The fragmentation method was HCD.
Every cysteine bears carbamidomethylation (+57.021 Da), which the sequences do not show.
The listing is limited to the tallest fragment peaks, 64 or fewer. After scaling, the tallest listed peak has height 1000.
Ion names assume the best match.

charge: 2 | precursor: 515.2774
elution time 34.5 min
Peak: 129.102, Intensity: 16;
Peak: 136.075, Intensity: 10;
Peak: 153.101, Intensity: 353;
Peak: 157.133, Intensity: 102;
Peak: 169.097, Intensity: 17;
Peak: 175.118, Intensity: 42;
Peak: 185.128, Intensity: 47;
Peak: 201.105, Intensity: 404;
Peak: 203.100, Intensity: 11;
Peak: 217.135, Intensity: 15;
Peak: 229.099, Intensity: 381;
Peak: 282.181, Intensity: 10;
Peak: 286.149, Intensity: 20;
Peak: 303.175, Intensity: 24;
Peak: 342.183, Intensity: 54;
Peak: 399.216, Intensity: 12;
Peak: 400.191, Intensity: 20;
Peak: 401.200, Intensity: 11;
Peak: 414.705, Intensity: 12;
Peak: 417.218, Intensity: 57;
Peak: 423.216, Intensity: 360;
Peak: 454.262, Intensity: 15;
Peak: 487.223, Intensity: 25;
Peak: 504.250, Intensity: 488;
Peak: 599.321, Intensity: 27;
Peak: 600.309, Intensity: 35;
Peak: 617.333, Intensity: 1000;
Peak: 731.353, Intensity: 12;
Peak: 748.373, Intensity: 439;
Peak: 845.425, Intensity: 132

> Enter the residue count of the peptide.
Number of residues: 9.

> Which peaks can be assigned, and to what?
| m/z | ion |
|---|---|
| 175.118 | y1 |
| 303.175 | y2 |
| 417.218 | y3 |
| 504.250 | y4 |
| 617.333 | y5 |
| 748.373 | y6 |
| 845.425 | y7 |
| 423.216 | y7++ |
| 185.128 | b2 |
| 282.181 | b3 |
| 286.149 | y2-NH3 |
| 400.191 | y3-NH3 |
| 487.223 | y4-NH3 |
| 599.321 | y5-H2O |
| 600.309 | y5-NH3 |
| 731.353 | y6-NH3 |
| 414.705 | y7-NH3++ |
| 157.133 | a2 |
| 169.097 | internal AP |
| 201.105 | internal PM-CO |
| 229.099 | internal PM |
| 342.183 | internal PMI |

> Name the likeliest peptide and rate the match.
LAPMISNQR
ID confidence: firm, 99%

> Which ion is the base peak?
The identity of the m/z 617.333 peak is y5: the last 5 residues (ISNQR), charge 1+.

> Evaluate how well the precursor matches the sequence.
Error in ppm: -3.4 (calculated m/z 515.2791).

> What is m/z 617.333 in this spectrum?
What appears at m/z 617.333 is y5, namely the last 5 residues (ISNQR), charge 1+.

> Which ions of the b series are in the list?
b2 and b3.